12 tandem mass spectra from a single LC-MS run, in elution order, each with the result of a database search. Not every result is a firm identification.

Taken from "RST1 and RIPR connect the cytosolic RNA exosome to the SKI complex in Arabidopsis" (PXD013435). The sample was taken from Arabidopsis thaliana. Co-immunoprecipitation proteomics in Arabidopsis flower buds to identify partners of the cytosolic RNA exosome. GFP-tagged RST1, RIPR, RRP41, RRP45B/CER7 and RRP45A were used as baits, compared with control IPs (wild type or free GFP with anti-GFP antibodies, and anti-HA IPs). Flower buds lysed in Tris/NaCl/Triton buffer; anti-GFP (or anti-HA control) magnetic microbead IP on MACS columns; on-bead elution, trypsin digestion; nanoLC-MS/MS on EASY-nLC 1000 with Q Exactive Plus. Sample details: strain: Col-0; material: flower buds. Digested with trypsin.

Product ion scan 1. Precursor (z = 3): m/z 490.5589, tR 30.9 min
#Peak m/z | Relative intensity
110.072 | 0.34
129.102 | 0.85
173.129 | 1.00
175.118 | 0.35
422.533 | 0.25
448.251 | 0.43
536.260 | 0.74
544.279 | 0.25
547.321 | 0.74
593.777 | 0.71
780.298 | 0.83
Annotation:
ion	m/z
y1	175.118
y4	448.251
y5	547.321
y10++	536.260
y11++	593.777
imm. H	110.072
Assignment: EGPDGDNTHVTTAR
Probability correct: 90%

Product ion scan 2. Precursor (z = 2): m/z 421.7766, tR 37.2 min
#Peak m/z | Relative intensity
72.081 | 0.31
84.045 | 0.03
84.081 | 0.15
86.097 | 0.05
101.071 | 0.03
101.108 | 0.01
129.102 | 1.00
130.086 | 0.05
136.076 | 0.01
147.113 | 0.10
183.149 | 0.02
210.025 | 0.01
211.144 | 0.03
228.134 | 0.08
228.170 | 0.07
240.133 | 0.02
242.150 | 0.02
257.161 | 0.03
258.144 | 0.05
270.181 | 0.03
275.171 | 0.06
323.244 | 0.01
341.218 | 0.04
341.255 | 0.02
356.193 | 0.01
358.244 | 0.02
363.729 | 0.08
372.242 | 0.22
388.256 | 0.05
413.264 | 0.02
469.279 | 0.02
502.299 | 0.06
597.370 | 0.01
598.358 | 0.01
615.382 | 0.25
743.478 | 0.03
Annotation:
ion	m/z
y1	147.113
y2	275.171
y3	388.256
y4	502.299
y5	615.382
y6	743.478
y6++	372.242
b2	228.170
b3	341.255
y1-H2O	129.102
y1-NH3	130.086
y2-H2O	257.161
y2-NH3	258.144
y5-NH3	598.358
y6-NH3++	363.729
b2-NH3	211.144
b3-H2O	323.244
precursor-NH3++	413.264
internal LN	228.134
internal LQ	242.150
internal LNL	341.218
internal NLQ	356.193
internal LNLQ	469.279
imm. V	72.081
imm. Q-NH3	84.045
imm. K-NH3	84.081
imm. L/I	86.097
imm. Q	101.071
imm. K	101.108
Assignment: VKLNLQK
Probability correct: 98%

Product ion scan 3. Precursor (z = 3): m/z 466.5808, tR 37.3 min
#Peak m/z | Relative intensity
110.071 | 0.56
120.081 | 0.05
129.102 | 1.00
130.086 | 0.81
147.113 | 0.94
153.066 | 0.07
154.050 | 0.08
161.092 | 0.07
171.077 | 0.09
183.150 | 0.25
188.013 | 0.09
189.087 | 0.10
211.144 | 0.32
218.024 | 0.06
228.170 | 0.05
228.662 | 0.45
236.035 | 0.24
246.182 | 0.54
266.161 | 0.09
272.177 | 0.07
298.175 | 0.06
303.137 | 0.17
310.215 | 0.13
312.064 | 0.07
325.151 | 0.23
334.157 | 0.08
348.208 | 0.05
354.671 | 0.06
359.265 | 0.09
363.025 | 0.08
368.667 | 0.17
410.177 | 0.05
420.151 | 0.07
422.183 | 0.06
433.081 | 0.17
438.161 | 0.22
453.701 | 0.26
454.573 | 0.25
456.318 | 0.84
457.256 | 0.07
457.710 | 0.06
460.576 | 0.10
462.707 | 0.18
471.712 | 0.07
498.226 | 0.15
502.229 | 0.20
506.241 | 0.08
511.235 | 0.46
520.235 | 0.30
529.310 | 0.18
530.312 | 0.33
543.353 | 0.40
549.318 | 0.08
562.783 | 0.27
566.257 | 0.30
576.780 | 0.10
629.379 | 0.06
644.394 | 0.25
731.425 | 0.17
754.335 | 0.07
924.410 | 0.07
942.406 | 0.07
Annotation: no assignments
Assignment: unidentified

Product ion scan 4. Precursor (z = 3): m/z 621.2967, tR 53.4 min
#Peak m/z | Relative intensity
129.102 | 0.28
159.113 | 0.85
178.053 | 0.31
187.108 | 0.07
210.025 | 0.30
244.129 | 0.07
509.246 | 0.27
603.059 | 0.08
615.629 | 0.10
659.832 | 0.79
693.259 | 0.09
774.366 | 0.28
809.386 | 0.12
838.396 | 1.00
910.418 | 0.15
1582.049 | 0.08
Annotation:
ion	m/z
y4	509.246
y12++	659.832
y14++	774.366
y16++	838.396
b2	187.108
b3	244.129
a2	159.113
precursor-NH3+++	615.629
Assignment: SVGANDPSSRAPVDGNYR
Probability correct: 90%

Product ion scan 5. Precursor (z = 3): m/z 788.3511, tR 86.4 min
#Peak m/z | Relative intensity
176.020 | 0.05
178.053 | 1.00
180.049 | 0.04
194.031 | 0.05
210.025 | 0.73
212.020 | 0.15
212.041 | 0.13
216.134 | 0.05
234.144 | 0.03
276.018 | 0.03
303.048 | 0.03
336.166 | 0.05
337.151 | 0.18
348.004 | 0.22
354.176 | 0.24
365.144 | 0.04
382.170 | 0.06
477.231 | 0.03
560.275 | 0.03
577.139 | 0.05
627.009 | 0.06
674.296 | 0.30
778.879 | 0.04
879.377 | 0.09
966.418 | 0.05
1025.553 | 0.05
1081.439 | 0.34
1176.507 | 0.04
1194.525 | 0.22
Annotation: no assignments
Assignment: none found

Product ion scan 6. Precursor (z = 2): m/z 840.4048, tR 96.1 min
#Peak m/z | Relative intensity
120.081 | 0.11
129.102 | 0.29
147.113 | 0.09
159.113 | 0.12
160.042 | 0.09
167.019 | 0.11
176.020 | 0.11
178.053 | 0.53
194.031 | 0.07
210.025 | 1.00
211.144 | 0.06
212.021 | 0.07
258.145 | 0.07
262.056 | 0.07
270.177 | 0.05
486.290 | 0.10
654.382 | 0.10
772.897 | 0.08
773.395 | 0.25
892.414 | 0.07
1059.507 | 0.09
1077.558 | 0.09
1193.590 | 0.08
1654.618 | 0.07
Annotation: no assignments
Assignment: not identified

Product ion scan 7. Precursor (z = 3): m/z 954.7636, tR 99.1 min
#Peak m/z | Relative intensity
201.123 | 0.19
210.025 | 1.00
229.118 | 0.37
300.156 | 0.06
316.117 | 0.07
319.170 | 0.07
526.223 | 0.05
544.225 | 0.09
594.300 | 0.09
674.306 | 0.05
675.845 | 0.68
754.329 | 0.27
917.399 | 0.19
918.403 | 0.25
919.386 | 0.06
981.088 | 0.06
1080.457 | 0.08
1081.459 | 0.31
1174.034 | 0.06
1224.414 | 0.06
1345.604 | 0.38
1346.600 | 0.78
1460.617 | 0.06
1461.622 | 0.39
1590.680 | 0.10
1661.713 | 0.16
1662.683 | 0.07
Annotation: no assignments
Assignment: not identified

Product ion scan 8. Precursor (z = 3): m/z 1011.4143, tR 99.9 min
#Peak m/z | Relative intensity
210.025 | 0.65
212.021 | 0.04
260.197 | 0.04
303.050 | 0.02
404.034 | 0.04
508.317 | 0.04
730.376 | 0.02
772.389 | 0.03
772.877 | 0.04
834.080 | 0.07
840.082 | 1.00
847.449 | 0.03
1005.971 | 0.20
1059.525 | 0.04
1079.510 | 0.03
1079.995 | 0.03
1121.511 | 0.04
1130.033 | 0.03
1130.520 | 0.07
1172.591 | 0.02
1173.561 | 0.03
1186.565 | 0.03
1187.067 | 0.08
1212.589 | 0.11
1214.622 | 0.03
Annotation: no assignments
Assignment: no reliable match

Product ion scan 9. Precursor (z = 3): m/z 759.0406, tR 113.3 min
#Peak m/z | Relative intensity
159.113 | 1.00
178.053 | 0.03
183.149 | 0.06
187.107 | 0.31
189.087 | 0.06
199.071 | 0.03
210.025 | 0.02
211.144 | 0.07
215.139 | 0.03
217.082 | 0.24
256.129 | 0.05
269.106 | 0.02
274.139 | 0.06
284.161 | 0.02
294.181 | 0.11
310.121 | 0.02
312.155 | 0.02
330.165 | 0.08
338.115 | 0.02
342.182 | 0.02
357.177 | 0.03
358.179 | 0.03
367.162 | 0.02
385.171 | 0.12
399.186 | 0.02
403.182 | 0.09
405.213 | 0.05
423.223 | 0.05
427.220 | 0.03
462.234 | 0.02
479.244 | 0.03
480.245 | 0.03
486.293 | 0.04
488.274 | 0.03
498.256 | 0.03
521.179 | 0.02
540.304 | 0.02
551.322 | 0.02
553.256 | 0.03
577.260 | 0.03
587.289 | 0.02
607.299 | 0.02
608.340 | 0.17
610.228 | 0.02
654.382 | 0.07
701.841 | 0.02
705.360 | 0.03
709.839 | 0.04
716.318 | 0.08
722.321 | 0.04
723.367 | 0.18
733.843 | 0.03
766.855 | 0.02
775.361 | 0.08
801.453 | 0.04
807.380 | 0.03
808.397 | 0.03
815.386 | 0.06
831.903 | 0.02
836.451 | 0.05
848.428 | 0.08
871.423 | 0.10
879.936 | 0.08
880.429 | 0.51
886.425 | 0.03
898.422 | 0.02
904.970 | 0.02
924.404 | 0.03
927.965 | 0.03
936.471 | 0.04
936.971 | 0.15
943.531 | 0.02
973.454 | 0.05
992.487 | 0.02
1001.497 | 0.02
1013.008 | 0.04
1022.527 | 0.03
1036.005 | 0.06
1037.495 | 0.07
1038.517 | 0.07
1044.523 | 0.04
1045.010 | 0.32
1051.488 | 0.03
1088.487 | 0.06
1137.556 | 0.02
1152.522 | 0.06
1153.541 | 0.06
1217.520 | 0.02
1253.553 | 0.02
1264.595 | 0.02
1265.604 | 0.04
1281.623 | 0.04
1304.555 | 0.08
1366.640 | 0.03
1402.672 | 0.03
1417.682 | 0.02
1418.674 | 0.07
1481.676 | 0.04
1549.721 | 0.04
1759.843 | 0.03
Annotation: no assignments
Assignment: no confident match

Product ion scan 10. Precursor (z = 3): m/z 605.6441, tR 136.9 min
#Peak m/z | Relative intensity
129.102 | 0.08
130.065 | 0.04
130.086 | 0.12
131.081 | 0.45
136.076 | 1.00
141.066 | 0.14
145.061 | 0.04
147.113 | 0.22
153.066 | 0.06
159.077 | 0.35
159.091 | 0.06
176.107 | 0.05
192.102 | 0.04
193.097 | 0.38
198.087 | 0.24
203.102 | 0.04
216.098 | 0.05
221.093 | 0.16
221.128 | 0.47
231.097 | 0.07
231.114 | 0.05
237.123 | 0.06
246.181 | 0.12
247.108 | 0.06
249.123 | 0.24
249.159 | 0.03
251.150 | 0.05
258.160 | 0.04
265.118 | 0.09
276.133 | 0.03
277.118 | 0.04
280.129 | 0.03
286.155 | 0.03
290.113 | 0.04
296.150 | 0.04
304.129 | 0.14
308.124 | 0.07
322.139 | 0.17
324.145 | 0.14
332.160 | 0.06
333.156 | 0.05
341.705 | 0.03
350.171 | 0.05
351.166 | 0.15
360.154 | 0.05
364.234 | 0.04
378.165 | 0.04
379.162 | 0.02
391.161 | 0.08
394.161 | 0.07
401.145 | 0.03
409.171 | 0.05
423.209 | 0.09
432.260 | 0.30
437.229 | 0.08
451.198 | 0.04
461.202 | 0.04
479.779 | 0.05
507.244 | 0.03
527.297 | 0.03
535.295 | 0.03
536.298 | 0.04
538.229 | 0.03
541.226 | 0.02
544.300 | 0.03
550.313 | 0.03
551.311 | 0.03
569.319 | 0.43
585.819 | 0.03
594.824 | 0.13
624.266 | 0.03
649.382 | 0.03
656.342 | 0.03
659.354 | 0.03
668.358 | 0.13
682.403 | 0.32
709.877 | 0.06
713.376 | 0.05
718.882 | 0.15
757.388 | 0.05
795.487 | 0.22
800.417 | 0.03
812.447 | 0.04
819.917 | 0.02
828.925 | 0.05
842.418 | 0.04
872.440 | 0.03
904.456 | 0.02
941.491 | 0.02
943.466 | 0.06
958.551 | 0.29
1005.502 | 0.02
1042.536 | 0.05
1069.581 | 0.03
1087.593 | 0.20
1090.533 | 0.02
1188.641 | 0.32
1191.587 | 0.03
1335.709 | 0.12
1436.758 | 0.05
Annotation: no assignments
Assignment: no confident match

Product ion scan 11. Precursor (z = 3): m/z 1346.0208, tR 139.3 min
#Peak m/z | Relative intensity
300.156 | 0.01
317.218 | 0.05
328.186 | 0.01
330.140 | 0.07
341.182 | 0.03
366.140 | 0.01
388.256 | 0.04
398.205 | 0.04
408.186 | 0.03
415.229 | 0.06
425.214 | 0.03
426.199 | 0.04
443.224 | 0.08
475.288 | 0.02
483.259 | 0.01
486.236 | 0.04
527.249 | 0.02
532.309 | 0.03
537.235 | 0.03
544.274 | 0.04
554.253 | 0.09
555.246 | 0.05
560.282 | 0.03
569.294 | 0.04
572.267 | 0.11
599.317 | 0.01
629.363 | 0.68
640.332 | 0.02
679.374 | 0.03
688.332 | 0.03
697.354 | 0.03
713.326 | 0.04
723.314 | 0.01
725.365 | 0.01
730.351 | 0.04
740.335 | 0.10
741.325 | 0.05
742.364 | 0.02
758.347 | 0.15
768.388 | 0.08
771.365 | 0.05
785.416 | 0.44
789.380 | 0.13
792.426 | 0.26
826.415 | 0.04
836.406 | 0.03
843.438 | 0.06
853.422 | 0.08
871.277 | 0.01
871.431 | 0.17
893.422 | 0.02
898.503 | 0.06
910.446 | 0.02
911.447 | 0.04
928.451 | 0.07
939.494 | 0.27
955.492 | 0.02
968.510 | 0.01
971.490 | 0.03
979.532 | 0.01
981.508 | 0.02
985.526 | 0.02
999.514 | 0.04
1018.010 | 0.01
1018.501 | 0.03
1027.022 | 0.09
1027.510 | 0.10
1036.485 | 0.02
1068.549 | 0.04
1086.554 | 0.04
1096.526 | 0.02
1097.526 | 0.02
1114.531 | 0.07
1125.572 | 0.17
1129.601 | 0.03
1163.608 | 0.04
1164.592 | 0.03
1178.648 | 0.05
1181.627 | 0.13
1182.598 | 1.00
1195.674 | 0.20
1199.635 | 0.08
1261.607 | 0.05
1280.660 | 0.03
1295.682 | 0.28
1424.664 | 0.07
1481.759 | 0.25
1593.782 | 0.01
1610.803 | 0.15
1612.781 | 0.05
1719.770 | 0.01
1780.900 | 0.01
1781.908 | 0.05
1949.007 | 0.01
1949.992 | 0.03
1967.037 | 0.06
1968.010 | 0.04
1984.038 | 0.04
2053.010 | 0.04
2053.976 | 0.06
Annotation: no assignments
Assignment: unassigned

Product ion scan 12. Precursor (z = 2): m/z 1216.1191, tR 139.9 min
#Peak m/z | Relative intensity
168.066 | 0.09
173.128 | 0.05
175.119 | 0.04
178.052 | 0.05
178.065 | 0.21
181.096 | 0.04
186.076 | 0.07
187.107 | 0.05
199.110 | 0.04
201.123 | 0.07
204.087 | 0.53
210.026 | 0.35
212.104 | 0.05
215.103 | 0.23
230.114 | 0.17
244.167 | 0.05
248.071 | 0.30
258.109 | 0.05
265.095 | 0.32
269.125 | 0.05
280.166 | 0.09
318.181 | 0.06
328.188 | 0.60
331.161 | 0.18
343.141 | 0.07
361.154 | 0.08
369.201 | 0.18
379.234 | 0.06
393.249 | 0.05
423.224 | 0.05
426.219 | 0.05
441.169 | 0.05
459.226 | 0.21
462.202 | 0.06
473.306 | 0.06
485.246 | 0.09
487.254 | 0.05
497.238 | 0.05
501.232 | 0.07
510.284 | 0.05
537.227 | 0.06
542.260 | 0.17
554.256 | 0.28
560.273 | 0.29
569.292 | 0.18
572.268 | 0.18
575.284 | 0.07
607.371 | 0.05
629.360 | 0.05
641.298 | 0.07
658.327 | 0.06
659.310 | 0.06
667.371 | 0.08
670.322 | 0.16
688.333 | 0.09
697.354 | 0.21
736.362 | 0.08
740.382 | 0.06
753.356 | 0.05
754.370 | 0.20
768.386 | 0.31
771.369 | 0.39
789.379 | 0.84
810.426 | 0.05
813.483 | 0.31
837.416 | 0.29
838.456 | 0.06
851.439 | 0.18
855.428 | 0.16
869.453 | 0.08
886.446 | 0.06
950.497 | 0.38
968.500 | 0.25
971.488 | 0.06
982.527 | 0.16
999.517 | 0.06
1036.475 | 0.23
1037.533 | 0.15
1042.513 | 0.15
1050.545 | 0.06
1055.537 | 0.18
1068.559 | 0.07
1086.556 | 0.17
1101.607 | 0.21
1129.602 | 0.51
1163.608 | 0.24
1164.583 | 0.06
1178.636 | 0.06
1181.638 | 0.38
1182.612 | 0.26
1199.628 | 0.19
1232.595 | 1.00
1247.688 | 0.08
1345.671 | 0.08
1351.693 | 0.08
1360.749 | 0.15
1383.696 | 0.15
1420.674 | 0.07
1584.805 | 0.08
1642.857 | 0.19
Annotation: no assignments
Assignment: not identified